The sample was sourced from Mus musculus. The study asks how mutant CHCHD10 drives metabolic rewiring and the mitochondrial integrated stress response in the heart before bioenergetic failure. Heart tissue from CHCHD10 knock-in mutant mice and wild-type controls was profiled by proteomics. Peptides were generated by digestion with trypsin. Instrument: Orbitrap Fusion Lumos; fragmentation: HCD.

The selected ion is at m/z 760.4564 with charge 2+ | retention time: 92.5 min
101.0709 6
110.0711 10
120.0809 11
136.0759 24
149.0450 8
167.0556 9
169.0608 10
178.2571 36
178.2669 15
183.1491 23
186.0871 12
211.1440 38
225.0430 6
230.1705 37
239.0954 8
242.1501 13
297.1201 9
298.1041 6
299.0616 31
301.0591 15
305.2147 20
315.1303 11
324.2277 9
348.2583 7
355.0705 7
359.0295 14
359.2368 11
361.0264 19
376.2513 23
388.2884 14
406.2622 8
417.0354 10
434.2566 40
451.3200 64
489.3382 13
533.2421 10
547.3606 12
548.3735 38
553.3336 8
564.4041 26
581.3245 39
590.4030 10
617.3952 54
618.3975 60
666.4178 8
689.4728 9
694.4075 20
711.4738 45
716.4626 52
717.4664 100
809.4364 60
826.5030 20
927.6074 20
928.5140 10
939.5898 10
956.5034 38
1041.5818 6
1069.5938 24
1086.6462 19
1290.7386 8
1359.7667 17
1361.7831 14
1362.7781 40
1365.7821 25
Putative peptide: (+304.21)-EFIDFLK(+304.21) - 0.99
Mods: a TMTpro tag on the N-terminus and a TMTpro tag on K7 | Calculated monoisotopic mass: 1518.8943 Da | Mass error: +2.6 ppm | Bonds covered: 6 of 6 | Protein match: Rab5 GDP/GTP exchange factor (Rabgef1, Q9JM13) | Measured neutral mass: 1518.898 Da
Labelled peaks:
451.32,y1 +K(+304.21)
564.40,y2 +L
711.47,y3 +F
826.50,y4 +D
939.59,y5 +I
1086.65,y6 +F
434.26,b1 +(+304.21)-E
581.32,b2 +F
694.41,b3 +I
809.44,b4 +D
956.50,b5 +F
1069.59,b6 +L
406.26,a1
553.33,a2
666.42,a3
928.51,a5
120.08,imm. F
305.21,intact tag